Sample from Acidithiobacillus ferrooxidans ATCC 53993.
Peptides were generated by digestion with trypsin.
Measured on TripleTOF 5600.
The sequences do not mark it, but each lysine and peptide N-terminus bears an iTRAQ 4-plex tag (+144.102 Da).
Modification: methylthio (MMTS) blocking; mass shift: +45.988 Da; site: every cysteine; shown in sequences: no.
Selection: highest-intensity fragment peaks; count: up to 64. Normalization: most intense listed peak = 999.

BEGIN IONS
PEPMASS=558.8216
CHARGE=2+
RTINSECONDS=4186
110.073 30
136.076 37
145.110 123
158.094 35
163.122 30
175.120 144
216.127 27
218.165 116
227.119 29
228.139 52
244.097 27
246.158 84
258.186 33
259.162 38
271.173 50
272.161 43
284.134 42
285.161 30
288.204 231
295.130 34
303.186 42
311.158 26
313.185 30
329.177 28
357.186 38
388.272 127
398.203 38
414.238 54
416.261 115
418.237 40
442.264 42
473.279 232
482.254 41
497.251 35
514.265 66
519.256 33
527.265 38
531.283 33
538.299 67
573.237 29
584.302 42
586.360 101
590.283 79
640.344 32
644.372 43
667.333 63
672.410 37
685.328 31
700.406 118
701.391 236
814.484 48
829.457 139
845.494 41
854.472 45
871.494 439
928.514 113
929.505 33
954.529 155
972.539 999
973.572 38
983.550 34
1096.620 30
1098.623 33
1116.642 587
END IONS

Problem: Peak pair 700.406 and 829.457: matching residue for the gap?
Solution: A difference of 129.051 is observed; it matches glutamate (E), residue mass 129.043.

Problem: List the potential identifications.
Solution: TGLGLNELR - confident, 99%

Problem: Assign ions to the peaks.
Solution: 145.110: tag ion, 158.094: y1-NH3, 175.120: y1, 218.165: a1, 246.158: b1, 271.173: y2-NH3, 288.204: y2, 388.272: a3, 416.261: b3, 473.279: b4, 514.265: y4-NH3, 531.283: y4, 586.360: b5, 644.372: y5, 672.410: a6, 700.406: b6, 701.391: y6, 814.484: y7, 829.457: b7, 854.472: y8-NH3, 871.494: y8, 1116.642: prec

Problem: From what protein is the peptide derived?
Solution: Carbohydrate kinase family protein (DN052_05620, A0A2W1K6P3), residues 204 to 212.

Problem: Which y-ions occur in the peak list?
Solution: y1, y2, y4, y5, y6, y7 and y8.

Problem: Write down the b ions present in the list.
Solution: b1, b3, b4, b5, b6 and b7.